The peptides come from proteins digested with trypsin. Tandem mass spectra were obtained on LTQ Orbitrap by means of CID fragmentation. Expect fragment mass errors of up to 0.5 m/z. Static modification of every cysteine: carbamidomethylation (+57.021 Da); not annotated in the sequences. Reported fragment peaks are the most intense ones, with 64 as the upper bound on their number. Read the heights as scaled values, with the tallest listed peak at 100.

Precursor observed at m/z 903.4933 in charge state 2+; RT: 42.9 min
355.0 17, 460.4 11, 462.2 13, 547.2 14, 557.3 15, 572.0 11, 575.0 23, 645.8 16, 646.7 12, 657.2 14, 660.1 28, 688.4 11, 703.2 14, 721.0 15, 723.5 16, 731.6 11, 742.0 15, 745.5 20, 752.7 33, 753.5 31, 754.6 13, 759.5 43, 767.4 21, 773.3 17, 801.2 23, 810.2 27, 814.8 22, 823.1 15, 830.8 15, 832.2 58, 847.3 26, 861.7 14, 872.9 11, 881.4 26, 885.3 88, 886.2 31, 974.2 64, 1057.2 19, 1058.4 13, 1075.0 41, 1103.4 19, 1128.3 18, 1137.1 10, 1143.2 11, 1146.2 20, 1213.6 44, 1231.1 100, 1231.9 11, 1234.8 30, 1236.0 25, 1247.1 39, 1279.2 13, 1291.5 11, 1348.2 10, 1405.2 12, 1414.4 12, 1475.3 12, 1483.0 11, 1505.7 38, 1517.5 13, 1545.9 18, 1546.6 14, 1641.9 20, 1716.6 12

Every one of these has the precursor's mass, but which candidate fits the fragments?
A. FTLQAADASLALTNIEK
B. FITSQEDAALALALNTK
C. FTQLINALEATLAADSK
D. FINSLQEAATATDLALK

FINSLQEAATATDLALK, candidate D. In terms of matched b and y ions, the counts are 0 for A, 2 for B, 0 for C and 14 for D.

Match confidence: 0.99
Peak labels: 575.0 b5, 660.1 y6, 703.2 b6, 773.3 y15(2+), 832.2 y8 or b7, 974.2 y10 or b9, 1057.2 b10-H2O, 1058.4 b10-H2O M+1, 1103.4 y11, 1128.3 b11-H2O, 1146.2 b11, 1546.6 b15